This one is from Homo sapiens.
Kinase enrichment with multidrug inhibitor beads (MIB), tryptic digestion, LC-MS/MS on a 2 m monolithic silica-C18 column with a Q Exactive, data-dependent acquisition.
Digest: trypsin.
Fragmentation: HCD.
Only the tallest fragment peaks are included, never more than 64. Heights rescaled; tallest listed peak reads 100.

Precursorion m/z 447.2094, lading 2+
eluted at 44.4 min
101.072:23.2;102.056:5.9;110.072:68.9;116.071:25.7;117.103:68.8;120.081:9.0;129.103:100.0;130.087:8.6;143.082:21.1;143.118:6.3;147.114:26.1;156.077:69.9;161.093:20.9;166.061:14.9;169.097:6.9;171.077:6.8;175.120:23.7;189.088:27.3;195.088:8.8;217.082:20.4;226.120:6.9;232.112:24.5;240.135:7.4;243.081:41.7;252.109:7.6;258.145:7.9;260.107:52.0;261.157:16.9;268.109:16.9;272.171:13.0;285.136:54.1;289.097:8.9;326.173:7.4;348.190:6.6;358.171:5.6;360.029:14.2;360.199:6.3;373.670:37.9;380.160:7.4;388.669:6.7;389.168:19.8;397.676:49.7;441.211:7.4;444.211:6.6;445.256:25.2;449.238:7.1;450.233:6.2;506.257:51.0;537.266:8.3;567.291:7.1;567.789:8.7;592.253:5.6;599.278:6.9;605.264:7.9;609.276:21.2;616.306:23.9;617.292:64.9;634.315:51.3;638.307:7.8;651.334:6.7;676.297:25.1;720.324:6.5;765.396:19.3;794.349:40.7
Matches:
1) VC[Carbamidomethyl]QGTSNK, 0.99
Elemental formula: C34H60N12O14S
Protein match: Epidermal growth factor receptor (EGFR, P00533)
Taxon: Homo sapiens
Order not fixed by the main ion series: none
Assignments: y1 at 147.114 | y2 at 261.157 | y3 at 348.190 | y4 at 449.238 | y5 at 506.257 | y6 at 634.315 | y7 at 794.349 | y7(2+) at 397.676 | b2 at 260.107 | y1-H2O at 129.103 | y1-NH3 at 130.087 | y6-H2O at 616.306 | y6-NH3 at 617.292 | y7-H2O(2+) at 388.669 | y7-NH3(2+) at 389.168 | a2 at 232.112 | immonium Q at 101.072